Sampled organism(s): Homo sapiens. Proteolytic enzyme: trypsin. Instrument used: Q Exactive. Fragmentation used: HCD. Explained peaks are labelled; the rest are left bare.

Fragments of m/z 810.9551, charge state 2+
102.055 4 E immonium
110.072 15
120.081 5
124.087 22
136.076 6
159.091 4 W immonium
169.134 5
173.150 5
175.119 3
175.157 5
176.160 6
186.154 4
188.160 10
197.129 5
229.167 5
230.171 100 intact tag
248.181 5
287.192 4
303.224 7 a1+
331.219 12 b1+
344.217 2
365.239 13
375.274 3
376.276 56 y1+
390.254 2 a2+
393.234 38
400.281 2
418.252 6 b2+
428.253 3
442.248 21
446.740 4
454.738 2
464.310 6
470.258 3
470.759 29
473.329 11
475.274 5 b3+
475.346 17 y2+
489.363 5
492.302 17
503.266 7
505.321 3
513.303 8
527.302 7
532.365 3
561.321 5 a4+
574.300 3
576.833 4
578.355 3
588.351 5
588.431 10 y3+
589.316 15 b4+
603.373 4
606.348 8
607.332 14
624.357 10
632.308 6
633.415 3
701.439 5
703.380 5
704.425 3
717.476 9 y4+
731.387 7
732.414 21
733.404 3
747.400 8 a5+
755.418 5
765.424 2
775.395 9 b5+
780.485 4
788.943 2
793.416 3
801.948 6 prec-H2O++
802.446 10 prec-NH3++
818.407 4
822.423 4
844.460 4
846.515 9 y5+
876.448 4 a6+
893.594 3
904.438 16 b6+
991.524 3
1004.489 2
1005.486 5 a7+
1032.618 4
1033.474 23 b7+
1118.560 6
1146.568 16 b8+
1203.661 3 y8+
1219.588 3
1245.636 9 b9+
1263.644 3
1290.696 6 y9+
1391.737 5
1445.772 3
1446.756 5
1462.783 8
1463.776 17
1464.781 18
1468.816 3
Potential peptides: {"[TMT6plex]-TSGNWEELVK[TMT6plex]": "near certain"}
Modifications: a TMT 6/10/11-plex tag on the N-terminus and a TMT 6/10/11-plex tag on K10 | Calculated monoisotopic mass: 1619.8925 Da | Bond coverage: 9 of 9 | Precursor neutral mass: 1619.896 Da | Order not shown by the fragments: none